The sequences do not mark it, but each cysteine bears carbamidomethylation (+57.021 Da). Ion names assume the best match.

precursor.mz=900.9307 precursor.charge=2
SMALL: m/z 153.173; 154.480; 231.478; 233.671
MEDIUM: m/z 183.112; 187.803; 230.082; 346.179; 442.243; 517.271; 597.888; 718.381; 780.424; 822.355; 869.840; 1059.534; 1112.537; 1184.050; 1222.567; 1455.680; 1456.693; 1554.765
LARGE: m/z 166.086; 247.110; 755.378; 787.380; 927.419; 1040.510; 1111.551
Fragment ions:
mz,ion
442.24,y4
755.38,y7
927.42,y9
1040.51,y10
1111.55,y11
1455.68,y14
247.11,b2
346.18,b3
183.11,b2-CH4SO
1456.69,y14 isotope
Best hit: VM(ox)VSEQALGDANQASHK [good, 90%]
Monoisotopic mass: 1799.8472 Da | Precursor error: -0.2 ppm | Explained intensity: 57% | Backbone bonds with an ion: 7 of 16 | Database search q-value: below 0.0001 | Protein match: Pyruvate dehydrogenase E1 component (ace, Q6MQR6) | Position in protein: 905-921 | Stretches of unproven order: V1-M2, S4-Q6, G9-D10, A11-Q13, A14-K17

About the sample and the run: Sample conditions: organism: Bdellovibrio bacteriovorus; material: cells; extract: whole cell extract; method: Q Exactive, HCD, 120 min gradient. Digestion protease: trypsin. Fragmentation used: HCD.